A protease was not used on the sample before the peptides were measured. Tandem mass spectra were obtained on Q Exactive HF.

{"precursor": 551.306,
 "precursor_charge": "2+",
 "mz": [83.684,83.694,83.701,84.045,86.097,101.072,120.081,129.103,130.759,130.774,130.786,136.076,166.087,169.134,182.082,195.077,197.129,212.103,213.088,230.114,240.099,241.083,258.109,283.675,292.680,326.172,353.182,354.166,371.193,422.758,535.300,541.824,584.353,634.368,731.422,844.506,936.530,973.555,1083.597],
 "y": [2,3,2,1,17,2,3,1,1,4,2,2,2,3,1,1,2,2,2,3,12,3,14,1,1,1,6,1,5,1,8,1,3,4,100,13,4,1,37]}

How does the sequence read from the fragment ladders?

Precursor m/z = 551.306, charge = 2+, neutral mass = 1100.597 Da.

y ladder from the C-terminus, baseline water + proton = 19.018:
y1 166.087: +147.069 = F
y? 535.300: +369.213 = an unread stretch
y? 634.368: +99.068 = V
y? 731.422: +97.054 = P
y? 844.506: +113.084 = L/I
y? 973.555: +129.049 = E
What is left from the last y ion to MH+: 128.05 = Q

With a proton (1.007) as the starting point, the b ladder from the N-terminus reads:
b2 258.109: +257.102 = tentatively A + W, or E + Q, order unknown
b3 371.193: +113.084 = L/I
b? 936.530: +565.337 = an unread stretch
MH+ minus water minus the last b ion: 147.06 = F

Together the steps give QELPV<gap 369.213>F, with each open stretch written as its mass. Mass does not tell L from I, so L stands for either.

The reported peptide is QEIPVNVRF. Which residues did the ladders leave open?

369.213 = NVR (calculated 369.212)
The whole peptide comes to 1100.598 Da, against 1100.597 measured.

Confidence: firm, 99%
Marked peaks: 84.045 = immonium E-H2O; 86.097 = immonium L/I; 101.072 = a(1); 120.081 = immonium F; 166.087 = y(1); 169.134 = int. PV-CO; 197.129 = int. PV; 230.114 = a(2); 240.099 = b(2)-H2O; 241.083 = b(2)-NH3; 258.109 = b(2); 353.182 = b(3)-H2O; 354.166 = b(3)-NH3; 371.193 = b(3); 422.758 = y(7) 2+; 535.300 = y(4); 634.368 = y(5); 731.422 = y(6); 844.506 = y(7); 936.530 = b(8); 973.555 = y(8)